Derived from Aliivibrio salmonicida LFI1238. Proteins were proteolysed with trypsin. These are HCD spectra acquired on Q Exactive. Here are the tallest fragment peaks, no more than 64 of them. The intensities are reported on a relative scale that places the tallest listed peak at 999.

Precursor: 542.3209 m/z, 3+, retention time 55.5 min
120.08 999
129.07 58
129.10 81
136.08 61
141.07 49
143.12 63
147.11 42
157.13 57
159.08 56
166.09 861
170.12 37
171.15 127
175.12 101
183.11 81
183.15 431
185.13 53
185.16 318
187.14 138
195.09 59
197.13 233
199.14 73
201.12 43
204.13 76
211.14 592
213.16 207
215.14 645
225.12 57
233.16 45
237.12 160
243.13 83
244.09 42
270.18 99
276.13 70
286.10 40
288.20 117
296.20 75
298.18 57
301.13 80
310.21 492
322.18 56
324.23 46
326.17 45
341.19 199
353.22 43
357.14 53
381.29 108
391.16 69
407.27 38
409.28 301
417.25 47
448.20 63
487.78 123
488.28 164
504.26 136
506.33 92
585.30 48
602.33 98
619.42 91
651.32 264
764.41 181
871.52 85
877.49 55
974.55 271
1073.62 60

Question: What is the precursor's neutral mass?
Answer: Mass (neutral) 1623.941 Da, computed as (m/z − 1.00728) × 3.

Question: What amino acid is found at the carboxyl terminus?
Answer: Lysine, K.

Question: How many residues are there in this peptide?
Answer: 14 amino acid residues.

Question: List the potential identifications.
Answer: ELPLVVPLLFYHGK
How sure: confident
Could also be: -

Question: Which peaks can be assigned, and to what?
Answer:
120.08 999 imm F
129.07 58 unknown
129.10 81 y1-18
136.08 61 imm Y
141.07 49 unknown
143.12 63 unknown
147.11 42 y1
157.13 57 unknown
159.08 56 unknown
166.09 861 unknown
170.12 37 unknown
171.15 127 unknown
175.12 101 unknown
183.11 81 unknown
183.15 431 unknown
185.13 53 unknown
185.16 318 unknown
187.14 138 unknown
195.09 59 unknown
197.13 233 unknown
199.14 73 unknown
201.12 43 unknown
204.13 76 y2
211.14 592 unknown
213.16 207 unknown
215.14 645 a2
225.12 57 b2-18
233.16 45 unknown
237.12 160 unknown
243.13 83 b2
244.09 42 unknown
270.18 99 unknown
276.13 70 unknown
286.10 40 unknown
288.20 117 unknown
296.20 75 internal VVP
298.18 57 unknown
301.13 80 unknown
310.21 492 internal PLV
322.18 56 b3-18
324.23 46 internal LPL
326.17 45 y5^2
341.19 199 y3
353.22 43 unknown
357.14 53 unknown
381.29 108 unknown
391.16 69 unknown
407.27 38 unknown
409.28 301 internal PLVV
417.25 47 unknown
448.20 63 internal FYH
487.78 123 y8^2
488.28 164 unknown
504.26 136 y4
506.33 92 internal PLVVP
585.30 48 unknown
602.33 98 unknown
619.42 91 internal PLVVPL
651.32 264 y5
764.41 181 y6
871.52 85 unknown
877.49 55 y7
974.55 271 y8
1073.62 60 y9

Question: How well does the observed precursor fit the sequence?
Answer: The calculated m/z equals 542.3202; accordingly, the error equals +1.2 ppm.